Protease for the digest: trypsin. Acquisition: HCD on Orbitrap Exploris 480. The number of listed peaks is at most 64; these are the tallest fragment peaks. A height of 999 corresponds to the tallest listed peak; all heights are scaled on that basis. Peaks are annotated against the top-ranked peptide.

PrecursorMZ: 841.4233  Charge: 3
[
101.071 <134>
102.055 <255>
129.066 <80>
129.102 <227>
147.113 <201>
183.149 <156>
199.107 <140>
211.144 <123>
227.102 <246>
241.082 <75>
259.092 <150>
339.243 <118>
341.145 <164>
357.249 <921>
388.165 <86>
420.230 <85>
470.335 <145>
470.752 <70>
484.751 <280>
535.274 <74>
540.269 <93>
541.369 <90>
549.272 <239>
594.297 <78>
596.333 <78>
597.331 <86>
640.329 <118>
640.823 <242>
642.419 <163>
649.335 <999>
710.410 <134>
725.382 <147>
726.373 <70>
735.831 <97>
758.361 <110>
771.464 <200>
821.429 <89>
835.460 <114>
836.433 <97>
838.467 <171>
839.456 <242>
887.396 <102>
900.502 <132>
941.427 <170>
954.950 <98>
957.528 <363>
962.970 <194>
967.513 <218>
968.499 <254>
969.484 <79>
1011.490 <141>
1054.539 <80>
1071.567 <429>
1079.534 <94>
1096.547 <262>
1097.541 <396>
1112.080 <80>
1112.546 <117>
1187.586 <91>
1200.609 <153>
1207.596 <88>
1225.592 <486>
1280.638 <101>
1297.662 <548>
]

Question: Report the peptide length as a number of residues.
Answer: 23 residues.

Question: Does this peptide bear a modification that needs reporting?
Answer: No reportable modification.

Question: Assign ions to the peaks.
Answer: a2 101.071, Imm-E 102.055, b2 129.066, y1-H2O 129.102, y1 147.113, int PL-CO 183.149, int EP-CO 199.107, int PL 211.144, int EP 227.102, int EE-H2O 241.082, int EE 259.092, int PEN 341.145, y3 357.249, y4 470.335, y9-NH3 2+ 470.752, b10-NH3 2+ 540.269, y5 541.369, y12-H2O 2+ 640.329, y12-NH3 2+ 640.823, y6 642.419, y12 2+ 649.335, int PLKEEL 710.410, b7 725.382, y7 771.464, b8 838.467, y8 900.502, y17-H2O 2+ 954.950, y9 957.528, b9 967.513, y10-NH3 1054.539, y10 1071.567, b10-NH3 1079.534, b10 1096.547, y11 1200.609, b11 1225.592, y12-NH3 1280.638, y12 1297.662

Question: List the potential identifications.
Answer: GAPLKEELEEEPENGEETALPIK (confidence 99%)

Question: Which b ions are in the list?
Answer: b2, b7, b8, b9, b10 and b11.

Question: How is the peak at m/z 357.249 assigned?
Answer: Ion y3 is the peak at m/z 357.249: the last 3 residues (PIK), charge 1+.